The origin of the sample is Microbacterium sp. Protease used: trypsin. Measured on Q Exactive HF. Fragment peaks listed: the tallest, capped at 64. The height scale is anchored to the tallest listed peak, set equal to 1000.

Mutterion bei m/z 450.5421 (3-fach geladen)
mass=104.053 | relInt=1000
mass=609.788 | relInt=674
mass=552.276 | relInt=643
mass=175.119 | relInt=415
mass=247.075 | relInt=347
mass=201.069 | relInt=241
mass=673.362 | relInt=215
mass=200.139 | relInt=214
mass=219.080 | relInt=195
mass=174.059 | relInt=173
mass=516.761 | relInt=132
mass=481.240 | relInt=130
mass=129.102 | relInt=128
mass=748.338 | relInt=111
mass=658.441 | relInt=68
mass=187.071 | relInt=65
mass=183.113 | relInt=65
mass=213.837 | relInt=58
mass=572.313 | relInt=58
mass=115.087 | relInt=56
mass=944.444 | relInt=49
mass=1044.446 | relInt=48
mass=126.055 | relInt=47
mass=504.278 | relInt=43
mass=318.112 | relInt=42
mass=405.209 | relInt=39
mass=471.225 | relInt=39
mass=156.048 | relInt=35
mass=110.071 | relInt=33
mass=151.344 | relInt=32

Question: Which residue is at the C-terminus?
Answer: Arginine (R)

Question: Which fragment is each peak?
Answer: 104.053 M immonium, 175.119 y1, 187.071 int(DA), 219.080 a2, 247.075 b2, 318.112 b3, 405.209 y3, 481.240 y8++, 504.278 y4, 516.761 y9++, 552.276 y10++, 609.788 y11++, 944.444 y8-NH3

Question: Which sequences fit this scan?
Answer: MDAAGRDEVTER, probability 0.99

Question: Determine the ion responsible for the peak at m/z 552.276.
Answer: mz=552.276; ion=y10++; description=the last 10 residues (AAGRDEVTER), charge 2+

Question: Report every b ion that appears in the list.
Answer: b2 and b3.